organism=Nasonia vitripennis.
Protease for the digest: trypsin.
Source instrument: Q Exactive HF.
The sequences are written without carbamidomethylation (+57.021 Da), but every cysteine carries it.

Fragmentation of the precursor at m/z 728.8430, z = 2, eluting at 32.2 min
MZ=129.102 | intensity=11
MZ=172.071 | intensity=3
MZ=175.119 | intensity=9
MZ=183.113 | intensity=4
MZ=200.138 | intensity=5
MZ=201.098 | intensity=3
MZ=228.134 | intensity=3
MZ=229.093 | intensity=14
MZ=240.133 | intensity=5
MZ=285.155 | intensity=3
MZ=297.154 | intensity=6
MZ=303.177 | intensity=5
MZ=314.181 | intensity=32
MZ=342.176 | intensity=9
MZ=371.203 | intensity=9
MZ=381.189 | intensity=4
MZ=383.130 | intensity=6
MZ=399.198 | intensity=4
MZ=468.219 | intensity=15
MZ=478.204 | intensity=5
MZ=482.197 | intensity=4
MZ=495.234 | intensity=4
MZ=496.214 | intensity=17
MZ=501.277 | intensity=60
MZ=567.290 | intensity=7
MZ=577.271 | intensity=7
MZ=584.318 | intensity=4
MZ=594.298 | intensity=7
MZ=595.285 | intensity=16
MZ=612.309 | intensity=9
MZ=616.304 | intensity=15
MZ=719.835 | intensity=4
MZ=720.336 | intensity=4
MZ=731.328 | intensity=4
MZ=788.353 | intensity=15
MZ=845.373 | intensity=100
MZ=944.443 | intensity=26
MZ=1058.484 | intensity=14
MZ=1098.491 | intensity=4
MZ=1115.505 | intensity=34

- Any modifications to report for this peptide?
  No reportable modification.

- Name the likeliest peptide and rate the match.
  GGGGLGNVGGDDPTGAR [secure]

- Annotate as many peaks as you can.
  * 175.12 = y1
* 303.18 = y3
* 501.28 = y5
* 616.30 = y6
* 731.33 = y7
* 788.35 = y8
* 845.37 = y9
* 944.44 = y10
* 1058.48 = y11
* 1115.51 = y12
* 172.07 = b3
* 229.09 = b4
* 342.18 = b5
* 399.20 = b6
* 612.31 = b8
* 381.19 = b6-H2O
* 495.23 = b7-H2O
* 496.21 = b7-NH3
* 594.30 = b8-H2O
* 595.29 = b8-NH3
* 201.10 = a4
* 314.18 = a5
* 371.20 = a6
* 584.32 = a8
* 719.84 = precursor-H2O++
* 228.13 = int GGL
* 285.16 = int LGN
* 720.34 = precursor-H2O++ isotope

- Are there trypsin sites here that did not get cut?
  No missed sites.

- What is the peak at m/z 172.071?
  That's b3 at m/z 172.071, in other words the first 3 residues (GGG), charge 1+.

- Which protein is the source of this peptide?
  MHD domain-containing protein (100114041, A0A7M7QWJ2), residues 227 to 243.